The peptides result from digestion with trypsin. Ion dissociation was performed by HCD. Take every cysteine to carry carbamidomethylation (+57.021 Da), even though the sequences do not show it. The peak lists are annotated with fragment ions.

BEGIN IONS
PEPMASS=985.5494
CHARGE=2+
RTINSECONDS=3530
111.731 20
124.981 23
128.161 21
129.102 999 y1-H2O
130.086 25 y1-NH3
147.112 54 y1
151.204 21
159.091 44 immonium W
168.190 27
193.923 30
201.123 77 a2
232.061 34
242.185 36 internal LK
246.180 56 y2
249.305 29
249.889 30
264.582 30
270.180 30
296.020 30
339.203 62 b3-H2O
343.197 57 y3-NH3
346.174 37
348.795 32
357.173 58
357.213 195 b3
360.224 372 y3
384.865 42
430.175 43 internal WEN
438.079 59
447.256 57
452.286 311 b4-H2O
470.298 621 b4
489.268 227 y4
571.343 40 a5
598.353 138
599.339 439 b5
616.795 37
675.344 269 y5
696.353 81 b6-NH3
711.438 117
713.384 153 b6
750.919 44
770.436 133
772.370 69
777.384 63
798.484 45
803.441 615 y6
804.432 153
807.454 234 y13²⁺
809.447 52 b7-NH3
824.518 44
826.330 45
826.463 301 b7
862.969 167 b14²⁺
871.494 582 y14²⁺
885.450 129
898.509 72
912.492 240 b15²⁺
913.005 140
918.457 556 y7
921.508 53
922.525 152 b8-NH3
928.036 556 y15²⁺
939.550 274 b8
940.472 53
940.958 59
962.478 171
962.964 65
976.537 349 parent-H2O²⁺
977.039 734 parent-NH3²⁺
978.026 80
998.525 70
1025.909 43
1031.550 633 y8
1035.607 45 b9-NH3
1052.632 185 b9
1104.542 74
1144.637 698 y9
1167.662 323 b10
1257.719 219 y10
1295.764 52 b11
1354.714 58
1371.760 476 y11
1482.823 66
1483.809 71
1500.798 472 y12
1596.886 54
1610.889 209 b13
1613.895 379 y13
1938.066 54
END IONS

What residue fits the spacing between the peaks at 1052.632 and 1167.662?
The gap amounts to 115.030; the matching residue is aspartate (D) at residue mass 115.027.

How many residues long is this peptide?
16 amino acid residues.

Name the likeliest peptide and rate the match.
DLKLENLLLDKWENVK (0.99)

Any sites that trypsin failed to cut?
2 in total, after K3 and K11.

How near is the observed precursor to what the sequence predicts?
m/z calculated: 985.5515. Resulting error: -2.1 ppm.

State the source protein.
Testis-specific serine/threonine-protein kinase 4 (TSSK4, Q6SA08), residues 148 to 163.

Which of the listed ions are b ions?
b3, b4, b5, b6, b7, b8, b9, b10, b11, b13, b14 and b15.